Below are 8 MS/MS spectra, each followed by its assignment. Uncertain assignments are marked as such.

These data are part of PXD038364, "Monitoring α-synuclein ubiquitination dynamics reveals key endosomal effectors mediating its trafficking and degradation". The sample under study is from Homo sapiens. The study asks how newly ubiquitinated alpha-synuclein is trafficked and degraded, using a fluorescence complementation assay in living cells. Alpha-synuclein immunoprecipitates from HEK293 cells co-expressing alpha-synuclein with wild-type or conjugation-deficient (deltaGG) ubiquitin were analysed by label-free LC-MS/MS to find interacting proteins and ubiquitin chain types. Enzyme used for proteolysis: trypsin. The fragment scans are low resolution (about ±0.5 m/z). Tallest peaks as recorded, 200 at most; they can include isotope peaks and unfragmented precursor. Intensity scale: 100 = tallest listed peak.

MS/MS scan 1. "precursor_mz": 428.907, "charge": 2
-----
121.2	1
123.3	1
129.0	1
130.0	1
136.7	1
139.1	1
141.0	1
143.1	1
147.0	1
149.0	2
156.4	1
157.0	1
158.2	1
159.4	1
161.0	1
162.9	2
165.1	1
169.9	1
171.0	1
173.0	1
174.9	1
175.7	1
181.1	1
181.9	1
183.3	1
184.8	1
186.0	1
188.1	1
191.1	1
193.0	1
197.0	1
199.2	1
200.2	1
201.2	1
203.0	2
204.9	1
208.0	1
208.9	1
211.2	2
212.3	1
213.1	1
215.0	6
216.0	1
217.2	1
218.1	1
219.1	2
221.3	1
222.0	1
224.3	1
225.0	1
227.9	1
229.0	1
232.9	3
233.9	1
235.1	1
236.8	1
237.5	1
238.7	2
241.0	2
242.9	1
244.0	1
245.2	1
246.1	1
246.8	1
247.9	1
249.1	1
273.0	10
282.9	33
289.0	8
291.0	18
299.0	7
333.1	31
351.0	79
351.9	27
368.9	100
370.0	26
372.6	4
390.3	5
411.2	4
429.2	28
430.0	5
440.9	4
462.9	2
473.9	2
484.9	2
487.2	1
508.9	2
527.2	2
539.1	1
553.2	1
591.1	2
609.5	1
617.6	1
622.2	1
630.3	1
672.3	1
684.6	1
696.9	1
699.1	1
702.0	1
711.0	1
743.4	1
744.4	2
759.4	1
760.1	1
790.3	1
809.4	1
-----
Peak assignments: none made
Ranked matches: unknown
Measured neutral mass: 855.799 Da

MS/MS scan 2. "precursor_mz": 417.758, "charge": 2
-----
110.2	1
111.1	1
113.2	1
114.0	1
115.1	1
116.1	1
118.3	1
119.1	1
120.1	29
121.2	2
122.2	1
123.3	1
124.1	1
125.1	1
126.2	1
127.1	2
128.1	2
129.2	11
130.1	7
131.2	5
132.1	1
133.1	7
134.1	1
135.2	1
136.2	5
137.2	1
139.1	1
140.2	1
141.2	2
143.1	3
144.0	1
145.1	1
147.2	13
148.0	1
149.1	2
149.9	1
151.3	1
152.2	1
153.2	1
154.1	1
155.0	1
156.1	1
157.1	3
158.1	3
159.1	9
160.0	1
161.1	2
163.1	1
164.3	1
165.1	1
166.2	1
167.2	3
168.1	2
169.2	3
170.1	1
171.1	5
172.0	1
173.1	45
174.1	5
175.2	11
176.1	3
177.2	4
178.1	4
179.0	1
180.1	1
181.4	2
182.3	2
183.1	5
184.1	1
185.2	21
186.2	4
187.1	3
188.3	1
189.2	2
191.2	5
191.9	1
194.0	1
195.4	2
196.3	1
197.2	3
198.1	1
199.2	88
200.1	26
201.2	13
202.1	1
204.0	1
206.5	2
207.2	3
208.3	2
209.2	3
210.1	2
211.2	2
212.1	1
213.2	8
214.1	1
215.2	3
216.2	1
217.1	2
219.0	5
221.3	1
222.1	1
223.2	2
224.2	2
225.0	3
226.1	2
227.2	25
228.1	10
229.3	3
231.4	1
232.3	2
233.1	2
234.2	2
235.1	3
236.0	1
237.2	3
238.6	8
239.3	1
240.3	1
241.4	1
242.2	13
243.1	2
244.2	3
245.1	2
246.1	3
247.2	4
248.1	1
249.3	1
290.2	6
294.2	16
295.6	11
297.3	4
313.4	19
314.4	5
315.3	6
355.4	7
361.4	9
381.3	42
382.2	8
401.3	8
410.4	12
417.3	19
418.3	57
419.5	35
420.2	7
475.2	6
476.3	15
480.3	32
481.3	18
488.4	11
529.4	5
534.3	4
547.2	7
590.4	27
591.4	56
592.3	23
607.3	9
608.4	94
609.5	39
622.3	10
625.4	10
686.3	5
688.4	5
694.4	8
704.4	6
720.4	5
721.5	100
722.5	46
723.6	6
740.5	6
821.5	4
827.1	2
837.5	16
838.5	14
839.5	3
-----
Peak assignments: none made
Ranked matches: no peptide assigned
Measured neutral mass: 833.501 Da

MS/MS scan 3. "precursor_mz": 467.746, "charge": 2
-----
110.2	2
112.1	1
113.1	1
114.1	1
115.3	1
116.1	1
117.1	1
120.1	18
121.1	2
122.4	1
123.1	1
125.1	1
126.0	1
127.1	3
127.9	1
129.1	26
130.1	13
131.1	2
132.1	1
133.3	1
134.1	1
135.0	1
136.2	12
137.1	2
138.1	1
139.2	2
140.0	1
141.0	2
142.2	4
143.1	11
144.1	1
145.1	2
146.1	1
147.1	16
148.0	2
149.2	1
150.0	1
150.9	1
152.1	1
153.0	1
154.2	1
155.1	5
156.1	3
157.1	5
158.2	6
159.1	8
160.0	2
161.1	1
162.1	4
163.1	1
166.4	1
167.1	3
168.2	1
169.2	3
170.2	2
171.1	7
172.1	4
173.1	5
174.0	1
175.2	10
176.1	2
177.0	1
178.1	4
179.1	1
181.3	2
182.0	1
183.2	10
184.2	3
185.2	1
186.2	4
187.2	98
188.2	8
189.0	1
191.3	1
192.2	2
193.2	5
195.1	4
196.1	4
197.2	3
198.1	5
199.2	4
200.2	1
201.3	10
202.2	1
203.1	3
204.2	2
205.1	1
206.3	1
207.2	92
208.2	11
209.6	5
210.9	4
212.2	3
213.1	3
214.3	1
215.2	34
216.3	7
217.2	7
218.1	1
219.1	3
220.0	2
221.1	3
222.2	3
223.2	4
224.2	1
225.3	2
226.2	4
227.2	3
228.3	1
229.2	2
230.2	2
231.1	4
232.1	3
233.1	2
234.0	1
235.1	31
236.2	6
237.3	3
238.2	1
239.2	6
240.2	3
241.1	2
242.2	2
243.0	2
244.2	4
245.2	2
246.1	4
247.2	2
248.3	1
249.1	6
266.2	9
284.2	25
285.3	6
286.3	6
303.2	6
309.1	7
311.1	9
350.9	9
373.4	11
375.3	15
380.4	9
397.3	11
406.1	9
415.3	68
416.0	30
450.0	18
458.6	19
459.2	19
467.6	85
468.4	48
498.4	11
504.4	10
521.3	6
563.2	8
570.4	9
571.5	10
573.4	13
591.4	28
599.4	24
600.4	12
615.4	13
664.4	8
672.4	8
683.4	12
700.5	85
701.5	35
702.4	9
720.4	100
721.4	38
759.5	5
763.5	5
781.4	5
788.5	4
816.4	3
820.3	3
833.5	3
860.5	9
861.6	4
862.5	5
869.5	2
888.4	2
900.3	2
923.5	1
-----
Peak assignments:
m/z 175.2: y(1)
m/z 375.3: y(3)
m/z 504.4: y(4)
m/z 591.4: y(5)
m/z 720.4: y(6)
m/z 833.5: y(7)
m/z 215.2: b(2)
m/z 158.2: y(1)-NH3
m/z 573.4: y(5)-H2O
m/z 187.2: a(2)
m/z 721.4: y(6) M+1
Ranked matches:
#1 TIESETVR (highly likely, 90%)
Mods: none
Bonds covered: 6 of 7
Measured neutral mass: 933.477 Da

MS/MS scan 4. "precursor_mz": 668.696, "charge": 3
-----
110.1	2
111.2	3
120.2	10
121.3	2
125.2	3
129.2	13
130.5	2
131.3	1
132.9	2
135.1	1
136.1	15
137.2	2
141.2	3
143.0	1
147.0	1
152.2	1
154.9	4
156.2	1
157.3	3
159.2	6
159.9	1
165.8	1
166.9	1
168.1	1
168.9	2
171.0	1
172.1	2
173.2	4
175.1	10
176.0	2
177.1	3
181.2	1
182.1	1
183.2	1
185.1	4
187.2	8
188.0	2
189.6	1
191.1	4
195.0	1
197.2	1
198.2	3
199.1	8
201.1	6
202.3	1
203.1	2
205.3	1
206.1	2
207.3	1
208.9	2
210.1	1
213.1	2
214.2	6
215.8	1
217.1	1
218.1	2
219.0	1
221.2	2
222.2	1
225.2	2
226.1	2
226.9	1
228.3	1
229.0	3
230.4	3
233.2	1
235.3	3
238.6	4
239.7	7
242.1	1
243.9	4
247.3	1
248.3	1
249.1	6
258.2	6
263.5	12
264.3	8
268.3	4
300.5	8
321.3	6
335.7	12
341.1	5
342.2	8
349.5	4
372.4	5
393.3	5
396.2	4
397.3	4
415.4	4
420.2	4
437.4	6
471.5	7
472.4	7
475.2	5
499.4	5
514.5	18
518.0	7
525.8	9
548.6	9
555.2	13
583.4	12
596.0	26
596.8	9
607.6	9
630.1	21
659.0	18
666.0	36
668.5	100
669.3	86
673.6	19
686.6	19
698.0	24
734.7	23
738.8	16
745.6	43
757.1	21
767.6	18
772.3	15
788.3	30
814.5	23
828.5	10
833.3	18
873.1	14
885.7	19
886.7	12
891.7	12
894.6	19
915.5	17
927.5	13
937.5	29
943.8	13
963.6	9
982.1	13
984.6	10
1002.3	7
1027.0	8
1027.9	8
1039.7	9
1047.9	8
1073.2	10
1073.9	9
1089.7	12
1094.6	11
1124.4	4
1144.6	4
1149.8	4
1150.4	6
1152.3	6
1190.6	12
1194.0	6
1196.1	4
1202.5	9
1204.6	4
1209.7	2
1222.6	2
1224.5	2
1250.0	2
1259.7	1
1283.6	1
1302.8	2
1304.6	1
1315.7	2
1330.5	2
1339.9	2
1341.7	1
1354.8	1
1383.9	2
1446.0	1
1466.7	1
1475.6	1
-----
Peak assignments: none made
Ranked matches: unassigned
Measured neutral mass: 2003.066 Da

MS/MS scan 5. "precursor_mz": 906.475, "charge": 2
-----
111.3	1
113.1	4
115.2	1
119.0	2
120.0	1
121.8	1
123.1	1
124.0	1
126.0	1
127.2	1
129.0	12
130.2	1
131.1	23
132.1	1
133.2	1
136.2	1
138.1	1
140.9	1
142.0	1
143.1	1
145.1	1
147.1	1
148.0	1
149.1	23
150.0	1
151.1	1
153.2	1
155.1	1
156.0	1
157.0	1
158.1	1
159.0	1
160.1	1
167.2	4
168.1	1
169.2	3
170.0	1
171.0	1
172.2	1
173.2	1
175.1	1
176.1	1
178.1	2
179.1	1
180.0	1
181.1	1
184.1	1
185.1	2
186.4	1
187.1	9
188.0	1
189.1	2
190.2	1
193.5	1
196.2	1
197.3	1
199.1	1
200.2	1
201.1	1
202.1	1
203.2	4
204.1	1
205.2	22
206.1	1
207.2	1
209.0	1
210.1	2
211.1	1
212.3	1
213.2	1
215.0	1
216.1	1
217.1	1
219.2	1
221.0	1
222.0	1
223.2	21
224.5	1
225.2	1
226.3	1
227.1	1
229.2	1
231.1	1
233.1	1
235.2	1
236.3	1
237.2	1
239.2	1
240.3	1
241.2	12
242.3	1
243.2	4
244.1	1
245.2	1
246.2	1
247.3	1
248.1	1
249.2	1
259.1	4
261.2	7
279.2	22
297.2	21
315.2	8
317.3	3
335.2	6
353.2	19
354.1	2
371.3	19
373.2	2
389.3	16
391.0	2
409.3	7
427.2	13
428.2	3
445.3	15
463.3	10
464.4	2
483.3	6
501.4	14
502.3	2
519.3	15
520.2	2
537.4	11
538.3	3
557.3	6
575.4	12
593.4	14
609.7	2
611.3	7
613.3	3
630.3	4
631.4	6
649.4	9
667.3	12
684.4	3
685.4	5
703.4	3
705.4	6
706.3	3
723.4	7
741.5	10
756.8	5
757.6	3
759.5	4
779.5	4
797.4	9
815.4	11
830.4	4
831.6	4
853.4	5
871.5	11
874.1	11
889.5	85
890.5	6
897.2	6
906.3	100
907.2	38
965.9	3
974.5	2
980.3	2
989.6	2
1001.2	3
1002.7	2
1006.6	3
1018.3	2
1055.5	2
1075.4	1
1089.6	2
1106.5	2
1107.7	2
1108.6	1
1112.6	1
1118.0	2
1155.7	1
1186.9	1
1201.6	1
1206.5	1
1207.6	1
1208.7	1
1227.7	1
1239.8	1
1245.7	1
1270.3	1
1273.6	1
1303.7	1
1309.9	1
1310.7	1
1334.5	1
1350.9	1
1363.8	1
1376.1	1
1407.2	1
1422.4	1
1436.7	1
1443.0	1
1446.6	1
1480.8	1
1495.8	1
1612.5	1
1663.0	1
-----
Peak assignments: none made
Ranked matches: no reliable match
Measured neutral mass: 1810.935 Da

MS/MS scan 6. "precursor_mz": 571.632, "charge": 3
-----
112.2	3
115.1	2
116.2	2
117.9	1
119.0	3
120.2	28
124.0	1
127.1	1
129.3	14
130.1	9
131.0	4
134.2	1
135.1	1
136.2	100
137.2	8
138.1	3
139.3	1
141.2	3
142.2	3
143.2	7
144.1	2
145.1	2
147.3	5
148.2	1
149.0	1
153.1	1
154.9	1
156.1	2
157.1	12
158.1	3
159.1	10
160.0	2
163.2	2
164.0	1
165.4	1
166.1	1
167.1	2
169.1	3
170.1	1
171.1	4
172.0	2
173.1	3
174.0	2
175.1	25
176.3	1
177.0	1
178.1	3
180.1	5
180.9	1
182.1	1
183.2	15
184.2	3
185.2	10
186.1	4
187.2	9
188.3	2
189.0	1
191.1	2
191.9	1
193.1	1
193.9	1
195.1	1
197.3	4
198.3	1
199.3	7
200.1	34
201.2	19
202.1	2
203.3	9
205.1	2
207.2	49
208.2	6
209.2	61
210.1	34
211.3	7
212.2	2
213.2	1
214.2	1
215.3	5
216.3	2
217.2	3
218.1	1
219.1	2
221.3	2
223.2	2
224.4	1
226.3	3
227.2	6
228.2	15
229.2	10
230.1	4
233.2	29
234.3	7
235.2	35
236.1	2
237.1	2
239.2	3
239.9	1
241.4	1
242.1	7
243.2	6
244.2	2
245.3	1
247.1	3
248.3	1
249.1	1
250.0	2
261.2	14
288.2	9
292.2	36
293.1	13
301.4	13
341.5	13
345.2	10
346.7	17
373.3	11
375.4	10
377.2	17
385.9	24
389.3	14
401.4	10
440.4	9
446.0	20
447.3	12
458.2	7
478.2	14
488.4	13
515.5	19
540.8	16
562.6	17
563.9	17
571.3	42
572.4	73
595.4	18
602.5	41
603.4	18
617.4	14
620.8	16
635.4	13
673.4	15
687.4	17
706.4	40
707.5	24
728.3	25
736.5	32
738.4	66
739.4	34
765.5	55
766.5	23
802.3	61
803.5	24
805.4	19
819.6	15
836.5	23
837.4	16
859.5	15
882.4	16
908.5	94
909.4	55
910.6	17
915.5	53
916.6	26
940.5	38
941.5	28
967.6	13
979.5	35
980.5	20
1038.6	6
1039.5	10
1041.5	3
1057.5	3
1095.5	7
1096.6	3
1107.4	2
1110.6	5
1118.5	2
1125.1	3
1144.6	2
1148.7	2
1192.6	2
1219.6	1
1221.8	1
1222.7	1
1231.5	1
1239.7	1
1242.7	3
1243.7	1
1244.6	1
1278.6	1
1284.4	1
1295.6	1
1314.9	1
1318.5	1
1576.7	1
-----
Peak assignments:
m/z 175.1: y(1)
m/z 288.2: y(2)
m/z 401.4: y(3)
m/z 515.5: y(4)
m/z 602.5: y(5)
m/z 765.5: y(6)
m/z 836.5: y(7)
m/z 967.6: y(8)
m/z 1095.5: y(9)
m/z 1242.7: y(10)
m/z 157.1: y(1)-H2O
m/z 728.3: b(6)-H2O
m/z 120.2: imm F
m/z 136.2: imm Y
m/z 603.4: y(5) M+1
m/z 766.5: y(6) M+1
m/z 837.4: y(7) M+1
m/z 1096.6: y(9) M+1
m/z 1243.7: y(10) M+1
Ranked matches:
#1 EVNKFQMAYSNLLR (almost certain, 99%)
Mods: none
Bonds covered: 10 of 13
Measured neutral mass: 1711.874 Da

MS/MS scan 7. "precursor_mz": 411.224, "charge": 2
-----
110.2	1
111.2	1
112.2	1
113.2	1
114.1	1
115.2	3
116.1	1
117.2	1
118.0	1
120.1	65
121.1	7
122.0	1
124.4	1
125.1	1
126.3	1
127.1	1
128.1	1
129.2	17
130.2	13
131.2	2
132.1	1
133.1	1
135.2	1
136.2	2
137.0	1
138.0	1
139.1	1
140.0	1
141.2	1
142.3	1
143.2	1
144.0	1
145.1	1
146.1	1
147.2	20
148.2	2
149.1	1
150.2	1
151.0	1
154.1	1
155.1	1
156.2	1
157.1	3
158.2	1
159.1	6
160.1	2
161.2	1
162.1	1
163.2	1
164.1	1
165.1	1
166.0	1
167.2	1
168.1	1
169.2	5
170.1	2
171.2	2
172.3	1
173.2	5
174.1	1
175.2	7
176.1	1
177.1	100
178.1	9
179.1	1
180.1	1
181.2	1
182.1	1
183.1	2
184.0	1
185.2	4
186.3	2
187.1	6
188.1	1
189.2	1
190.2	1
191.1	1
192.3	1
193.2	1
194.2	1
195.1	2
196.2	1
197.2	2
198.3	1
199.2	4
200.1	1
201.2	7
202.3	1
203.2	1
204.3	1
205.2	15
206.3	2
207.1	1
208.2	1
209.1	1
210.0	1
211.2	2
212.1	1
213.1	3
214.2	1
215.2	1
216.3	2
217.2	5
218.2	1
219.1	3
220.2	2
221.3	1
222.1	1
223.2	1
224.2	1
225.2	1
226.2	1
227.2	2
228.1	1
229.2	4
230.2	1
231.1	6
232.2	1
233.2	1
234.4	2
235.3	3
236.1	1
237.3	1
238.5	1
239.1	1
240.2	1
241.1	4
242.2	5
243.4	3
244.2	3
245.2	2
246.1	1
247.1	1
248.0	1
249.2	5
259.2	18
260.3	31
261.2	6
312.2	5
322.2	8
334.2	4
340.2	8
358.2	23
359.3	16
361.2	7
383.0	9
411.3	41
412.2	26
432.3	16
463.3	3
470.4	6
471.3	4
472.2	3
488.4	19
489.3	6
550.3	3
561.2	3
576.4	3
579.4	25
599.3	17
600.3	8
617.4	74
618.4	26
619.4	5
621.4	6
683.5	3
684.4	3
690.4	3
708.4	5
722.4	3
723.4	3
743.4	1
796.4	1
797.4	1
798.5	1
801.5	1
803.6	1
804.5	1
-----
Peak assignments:
m/z 147.2: y(1)
m/z 260.3: y(2)
m/z 359.3: y(3)
m/z 488.4: y(4)
m/z 617.4: y(5)
m/z 383.0: y(6)²⁺
m/z 205.2: b(2)
m/z 334.2: b(3)
m/z 463.3: b(4)
m/z 129.2: y(1)-H2O
m/z 242.2: y(2)-H2O
m/z 470.4: y(4)-H2O
m/z 599.3: y(5)-H2O
m/z 187.1: b(2)-H2O
m/z 177.1: a(2)
m/z 120.1: imm F
m/z 489.3: y(4) M+1
m/z 618.4: y(5) M+1
Ranked matches:
#1 GFEEVIK (highly likely, 90%)
Mods: none
Bonds covered: 6 of 6
Measured neutral mass: 820.433 Da

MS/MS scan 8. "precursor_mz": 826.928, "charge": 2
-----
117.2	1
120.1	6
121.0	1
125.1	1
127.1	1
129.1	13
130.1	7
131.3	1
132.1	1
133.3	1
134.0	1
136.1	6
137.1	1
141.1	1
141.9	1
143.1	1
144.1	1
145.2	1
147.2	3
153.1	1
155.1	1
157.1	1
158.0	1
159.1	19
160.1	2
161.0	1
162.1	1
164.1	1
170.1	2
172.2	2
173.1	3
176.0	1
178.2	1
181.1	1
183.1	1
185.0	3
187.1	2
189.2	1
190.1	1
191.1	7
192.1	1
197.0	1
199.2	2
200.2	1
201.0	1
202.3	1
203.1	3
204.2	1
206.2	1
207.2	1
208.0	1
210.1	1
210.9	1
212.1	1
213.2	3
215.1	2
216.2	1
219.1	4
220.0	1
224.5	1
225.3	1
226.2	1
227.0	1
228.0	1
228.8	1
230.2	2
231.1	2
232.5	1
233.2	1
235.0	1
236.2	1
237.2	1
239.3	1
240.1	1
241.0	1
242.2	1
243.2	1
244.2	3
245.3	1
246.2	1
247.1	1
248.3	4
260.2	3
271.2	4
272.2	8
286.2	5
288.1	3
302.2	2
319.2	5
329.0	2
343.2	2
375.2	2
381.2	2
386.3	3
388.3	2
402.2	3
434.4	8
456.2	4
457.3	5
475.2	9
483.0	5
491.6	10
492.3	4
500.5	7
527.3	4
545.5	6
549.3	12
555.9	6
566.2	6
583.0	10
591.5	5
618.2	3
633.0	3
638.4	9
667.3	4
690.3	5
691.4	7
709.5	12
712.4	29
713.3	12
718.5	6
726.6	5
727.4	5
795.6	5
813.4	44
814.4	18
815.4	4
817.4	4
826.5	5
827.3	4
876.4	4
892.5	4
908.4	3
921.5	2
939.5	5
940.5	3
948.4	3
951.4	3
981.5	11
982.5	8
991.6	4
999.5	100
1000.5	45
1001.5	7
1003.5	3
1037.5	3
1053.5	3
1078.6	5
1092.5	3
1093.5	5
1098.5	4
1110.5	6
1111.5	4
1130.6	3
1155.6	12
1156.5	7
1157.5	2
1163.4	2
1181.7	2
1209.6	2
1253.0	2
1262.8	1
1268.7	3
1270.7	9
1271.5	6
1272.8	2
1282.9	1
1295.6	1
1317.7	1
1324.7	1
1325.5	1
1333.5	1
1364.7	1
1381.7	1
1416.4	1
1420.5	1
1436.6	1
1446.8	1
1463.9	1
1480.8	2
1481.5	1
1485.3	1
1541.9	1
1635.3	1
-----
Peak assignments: none made
Ranked matches: unidentified
Measured neutral mass: 1651.841 Da